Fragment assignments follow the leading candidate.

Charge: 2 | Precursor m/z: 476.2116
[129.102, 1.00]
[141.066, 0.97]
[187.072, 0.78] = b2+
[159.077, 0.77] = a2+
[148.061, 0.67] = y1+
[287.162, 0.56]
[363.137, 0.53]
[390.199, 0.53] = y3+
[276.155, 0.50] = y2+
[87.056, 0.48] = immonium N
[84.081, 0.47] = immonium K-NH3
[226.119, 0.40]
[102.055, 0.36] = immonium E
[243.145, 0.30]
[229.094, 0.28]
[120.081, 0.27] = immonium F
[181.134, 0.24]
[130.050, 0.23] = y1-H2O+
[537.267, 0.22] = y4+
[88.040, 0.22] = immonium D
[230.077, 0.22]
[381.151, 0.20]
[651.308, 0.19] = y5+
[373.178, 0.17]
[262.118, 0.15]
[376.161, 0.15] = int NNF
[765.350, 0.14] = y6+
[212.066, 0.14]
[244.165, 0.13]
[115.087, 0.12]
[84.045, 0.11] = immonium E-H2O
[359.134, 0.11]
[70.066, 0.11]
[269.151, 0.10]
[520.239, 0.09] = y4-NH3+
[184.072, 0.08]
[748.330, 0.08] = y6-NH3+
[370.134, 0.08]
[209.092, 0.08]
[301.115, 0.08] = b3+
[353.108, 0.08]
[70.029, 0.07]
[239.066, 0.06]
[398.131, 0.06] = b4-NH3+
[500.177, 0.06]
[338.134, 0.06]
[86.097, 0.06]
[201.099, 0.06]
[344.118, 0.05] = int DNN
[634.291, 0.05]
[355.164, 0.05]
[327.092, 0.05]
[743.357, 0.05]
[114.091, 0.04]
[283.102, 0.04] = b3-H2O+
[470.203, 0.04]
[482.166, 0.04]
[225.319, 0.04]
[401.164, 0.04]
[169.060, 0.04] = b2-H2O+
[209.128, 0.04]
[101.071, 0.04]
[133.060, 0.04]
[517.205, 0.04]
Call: ADNNFNKE, probability 0.99
Molecular formula: C39H58N12O16
Monoisotopic mass: 950.4094 Da
Precursor mass error: -0.8 ppm
Intensity explained: 48%
Protein: Immunoglobulin G-binding protein A (spa, P38507)
Termini: one end was not made by the enzyme
Residues whose order the peaks leave open: A1-D2

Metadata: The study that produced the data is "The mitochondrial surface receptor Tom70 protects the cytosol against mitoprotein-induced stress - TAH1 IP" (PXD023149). The sample was prepared from Saccharomyces cerevisiae. The sample: material: cell lysate; extract: GFP-Trap immunoprecipitate. Protease for the digest: trypsin. The mass spectrometer used for acquisition was Q Exactive HF. Charge deconvolution was applied to those fragments whose charge was readable.